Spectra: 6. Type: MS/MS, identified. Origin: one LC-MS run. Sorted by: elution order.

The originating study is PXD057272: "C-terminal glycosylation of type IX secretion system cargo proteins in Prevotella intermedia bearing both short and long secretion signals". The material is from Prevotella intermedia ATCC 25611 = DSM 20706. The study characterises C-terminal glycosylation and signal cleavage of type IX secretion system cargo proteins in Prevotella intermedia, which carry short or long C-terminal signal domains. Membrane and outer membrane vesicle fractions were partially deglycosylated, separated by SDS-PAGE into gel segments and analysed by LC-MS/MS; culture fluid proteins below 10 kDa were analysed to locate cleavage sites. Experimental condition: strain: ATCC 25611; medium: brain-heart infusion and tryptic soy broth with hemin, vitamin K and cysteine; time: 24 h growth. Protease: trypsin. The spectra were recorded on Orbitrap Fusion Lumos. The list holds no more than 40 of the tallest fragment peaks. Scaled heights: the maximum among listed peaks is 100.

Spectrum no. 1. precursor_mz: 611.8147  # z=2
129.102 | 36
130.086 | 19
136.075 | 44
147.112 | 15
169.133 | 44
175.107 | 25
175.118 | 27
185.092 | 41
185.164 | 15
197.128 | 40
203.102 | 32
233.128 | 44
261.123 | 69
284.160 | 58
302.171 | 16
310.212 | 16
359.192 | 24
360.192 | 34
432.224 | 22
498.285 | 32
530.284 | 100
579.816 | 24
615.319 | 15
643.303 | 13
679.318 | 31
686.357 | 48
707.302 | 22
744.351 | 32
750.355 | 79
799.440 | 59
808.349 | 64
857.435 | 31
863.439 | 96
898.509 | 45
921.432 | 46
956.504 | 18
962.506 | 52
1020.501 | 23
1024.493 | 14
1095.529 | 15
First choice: YPVLANDM(ox)KR
Reliability: very high, 99%
Explained peaks: 136.075 (imm(Y)), 169.133 (PV-CO internal), 175.118 (y1), 197.128 (PV internal), 233.128 (a2), 261.123 (b2), 310.212 (PVL internal), 360.192 (b3), 432.224 (y7^2+), 498.285 (y9-CH4SO^2+), 530.284 (y9^2+), 579.816 (prec-CH4SO^2+), 615.319 (y5-CH4SO), 679.318 (y5), 686.357 (y6-CH4SO), 750.355 (y6), 799.440 (y7-CH4SO), 863.439 (y7), 898.509 (y8-CH4SO), 962.506 (y8)
Another precursor seems to contribute: TTVLTSNM(ox)PDK [z=2] - 147.112 (y1), 203.102 (b2), 302.171 (b3), 359.192 (y3), 707.302 (y6), 808.349 (y7), 921.432 (y8), 1020.501 (y9)

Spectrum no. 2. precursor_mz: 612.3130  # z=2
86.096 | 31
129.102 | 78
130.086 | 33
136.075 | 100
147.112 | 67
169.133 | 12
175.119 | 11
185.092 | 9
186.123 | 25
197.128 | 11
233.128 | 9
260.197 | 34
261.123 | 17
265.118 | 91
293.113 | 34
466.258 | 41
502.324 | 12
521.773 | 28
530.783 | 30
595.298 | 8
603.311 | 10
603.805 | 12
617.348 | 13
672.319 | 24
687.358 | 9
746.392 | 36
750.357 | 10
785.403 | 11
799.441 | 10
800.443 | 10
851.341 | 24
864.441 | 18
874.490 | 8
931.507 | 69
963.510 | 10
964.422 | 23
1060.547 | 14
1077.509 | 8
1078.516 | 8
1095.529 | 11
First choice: YEGKEDEIIK
Reliability: very high, 99%
Explained peaks: 86.096 (imm(L/I)), 129.102 (y1-H2O), 130.086 (y1-NH3), 136.075 (imm(Y)), 147.112 (y1), 186.123 (GK internal), 260.197 (y2), 265.118 (a2), 293.113 (b2), 466.258 (y8^2+), 502.324 (y4), 521.773 (y9-H2O^2+), 530.783 (y9^2+), 603.311 (prec-H2O^2+), 617.348 (y5), 746.392 (y6), 851.341 (b7), 874.490 (y7), 931.507 (y8), 964.422 (b8), 1060.547 (y9), 1077.509 (b9), 1078.516 (b9 13C)

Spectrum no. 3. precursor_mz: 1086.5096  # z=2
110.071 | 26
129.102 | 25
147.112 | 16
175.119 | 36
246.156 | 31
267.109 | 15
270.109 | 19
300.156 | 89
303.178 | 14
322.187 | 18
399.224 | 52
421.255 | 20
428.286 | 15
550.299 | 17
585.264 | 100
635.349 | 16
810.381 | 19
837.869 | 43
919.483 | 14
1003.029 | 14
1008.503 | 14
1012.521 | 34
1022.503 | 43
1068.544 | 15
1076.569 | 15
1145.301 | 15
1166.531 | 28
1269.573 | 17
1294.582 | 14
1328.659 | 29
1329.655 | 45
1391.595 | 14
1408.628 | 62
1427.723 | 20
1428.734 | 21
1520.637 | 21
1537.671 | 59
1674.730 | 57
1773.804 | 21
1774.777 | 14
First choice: ADIVVHENQNNQMEEVFR
Reliability: very high, 99%
Explained peaks: 110.071 (imm(H)), 175.119 (y1), 267.109 (HE internal), 300.156 (b3), 322.187 (y2), 399.224 (b4), 421.255 (y3), 550.299 (y4), 635.349 (b6), 810.381 (y6), 837.869 (y13^2+), 1166.531 (y9), 1294.582 (y10), 1391.595 (y11-NH3), 1408.628 (y11), 1520.637 (y12-NH3), 1537.671 (y12), 1674.730 (y13), 1773.804 (y14)

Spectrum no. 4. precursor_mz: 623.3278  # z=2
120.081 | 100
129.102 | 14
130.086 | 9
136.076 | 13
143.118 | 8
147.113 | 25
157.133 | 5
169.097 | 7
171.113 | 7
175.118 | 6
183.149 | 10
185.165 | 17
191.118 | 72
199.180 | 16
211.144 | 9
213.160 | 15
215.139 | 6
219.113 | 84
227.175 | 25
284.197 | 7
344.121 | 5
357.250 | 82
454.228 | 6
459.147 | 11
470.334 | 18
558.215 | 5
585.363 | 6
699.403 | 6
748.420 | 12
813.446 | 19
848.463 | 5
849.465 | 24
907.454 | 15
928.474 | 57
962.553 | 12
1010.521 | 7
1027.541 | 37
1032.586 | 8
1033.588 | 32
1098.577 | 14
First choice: FAVDNNDLPIK
Reliability: very high, 99%
Explained peaks: 120.081 (imm(F)), 129.102 (y1-H2O), 130.086 (y1-NH3), 143.118 (AV-CO internal), 147.113 (y1), 171.113 (AV internal), 183.149 (LP-CO internal), 191.118 (a2), 211.144 (LP internal), 219.113 (b2), 344.121 (DNN internal), 357.250 (y3), 459.147 (DNND internal), 470.334 (y4), 585.363 (y5), 699.403 (y6), 813.446 (y7), 928.474 (y8), 1010.521 (y9-NH3), 1027.541 (y9), 1098.577 (y10)

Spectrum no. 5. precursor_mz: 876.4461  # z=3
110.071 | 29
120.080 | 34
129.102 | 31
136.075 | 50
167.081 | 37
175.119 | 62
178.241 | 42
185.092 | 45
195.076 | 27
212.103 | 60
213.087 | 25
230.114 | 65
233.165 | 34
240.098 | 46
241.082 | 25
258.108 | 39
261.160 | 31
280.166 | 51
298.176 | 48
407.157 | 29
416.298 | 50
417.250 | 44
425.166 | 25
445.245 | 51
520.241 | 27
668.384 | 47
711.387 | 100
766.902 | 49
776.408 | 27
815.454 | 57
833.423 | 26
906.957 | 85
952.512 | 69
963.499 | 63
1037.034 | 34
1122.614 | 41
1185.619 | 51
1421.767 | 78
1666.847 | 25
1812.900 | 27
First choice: QEPSLFIFDEPTTGLHFHDIKR
Reliability: very high, 99%
Explained peaks: 110.071 (imm(H)), 120.080 (imm(F)), 167.081 (PS-H2O internal), 175.119 (y1), 185.092 (PS internal), 230.114 (a2), 233.165 (LF-CO internal), 240.098 (b2-H2O), 241.082 (b2-NH3), 258.108 (b2), 261.160 (LF internal), 280.166 (PSL-H2O internal), 298.176 (PSL internal), 416.298 (y3), 425.166 (b4-NH3), 445.245 (PSLF internal), 668.384 (y5), 711.387 (y12^2+), 766.902 (y13-H2O^2+), 815.454 (y6), 833.423 (y14^2+), 952.512 (y7), 963.499 (y16^2+), 1037.034 (y17^2+), 1122.614 (y9), 1185.619 (y20^2+), 1421.767 (y12)

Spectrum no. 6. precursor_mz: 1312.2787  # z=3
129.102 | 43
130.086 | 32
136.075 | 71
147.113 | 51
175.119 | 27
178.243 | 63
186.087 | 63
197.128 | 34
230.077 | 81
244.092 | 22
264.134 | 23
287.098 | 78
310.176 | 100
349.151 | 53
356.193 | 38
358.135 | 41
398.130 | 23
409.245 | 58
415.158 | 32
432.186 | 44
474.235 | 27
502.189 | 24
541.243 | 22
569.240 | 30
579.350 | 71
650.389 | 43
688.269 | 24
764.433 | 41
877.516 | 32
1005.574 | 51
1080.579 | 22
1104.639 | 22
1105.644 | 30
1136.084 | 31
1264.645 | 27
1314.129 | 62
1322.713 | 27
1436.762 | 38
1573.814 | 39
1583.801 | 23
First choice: NDGAGQYGYNAYSNGDQPVYNIHNSMVQLNAGIVYK
Reliability: high, 90%
Explained peaks: 129.102 (y1-H2O), 130.086 (y1-NH3), 136.075 (imm(Y)), 147.113 (y1), 186.087 (GQ internal), 197.128 (PV internal), 230.077 (b2), 244.092 (DQ internal), 287.098 (b3), 310.176 (y2), 349.151 (GQY internal), 356.193 (QLN internal), 358.135 (b4), 398.130 (b5-NH3), 409.245 (y3), 415.158 (b5), 474.235 (PVYN internal), 579.350 (y5), 650.389 (y6), 688.269 (b7-H2O), 764.433 (y7), 877.516 (y8), 1005.574 (y9), 1080.579 (y19^2+), 1104.639 (y10), 1105.644 (y10 13C), 1136.084 (y20-NH3^2+), 1322.713 (y12), 1436.762 (y13), 1573.814 (y14)